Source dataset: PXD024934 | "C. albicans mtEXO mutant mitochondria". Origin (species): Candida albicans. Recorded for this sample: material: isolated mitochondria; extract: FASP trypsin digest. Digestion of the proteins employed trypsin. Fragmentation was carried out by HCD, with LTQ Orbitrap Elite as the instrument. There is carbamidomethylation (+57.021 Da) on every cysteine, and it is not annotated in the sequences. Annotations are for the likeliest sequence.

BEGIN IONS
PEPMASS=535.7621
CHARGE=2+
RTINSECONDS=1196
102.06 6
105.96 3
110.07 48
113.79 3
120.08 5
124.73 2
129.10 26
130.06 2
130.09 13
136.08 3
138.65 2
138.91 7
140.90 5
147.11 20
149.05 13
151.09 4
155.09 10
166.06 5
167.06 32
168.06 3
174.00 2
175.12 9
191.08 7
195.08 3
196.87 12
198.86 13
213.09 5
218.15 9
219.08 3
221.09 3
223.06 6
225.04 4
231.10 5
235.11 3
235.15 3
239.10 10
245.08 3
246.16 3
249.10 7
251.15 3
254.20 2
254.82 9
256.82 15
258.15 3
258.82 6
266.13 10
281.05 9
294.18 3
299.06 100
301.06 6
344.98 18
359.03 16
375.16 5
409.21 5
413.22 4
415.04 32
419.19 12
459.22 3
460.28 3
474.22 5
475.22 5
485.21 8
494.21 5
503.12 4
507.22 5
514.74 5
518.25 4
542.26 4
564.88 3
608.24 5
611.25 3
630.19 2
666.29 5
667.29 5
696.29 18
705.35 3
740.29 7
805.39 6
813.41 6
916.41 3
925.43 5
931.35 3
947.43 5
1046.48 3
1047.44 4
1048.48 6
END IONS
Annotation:
y1 +K	147.11
y2 +A	218.15
y4 +EL	460.28
y7 +TED	805.39
b2 +HQ	266.13
b5 +TED	611.25
b6 +E	740.29
y1-H2O	129.10
y1-NH3	130.09
y8-NH3	916.41
b2-NH3	249.10
E immonium	102.06
H immonium	110.07
Possible peptides:
  HQTEDELAK, probability 0.98
PTMs: none
Theoretical neutral mass: 1069.5040 Da
Mass error: +5.3 ppm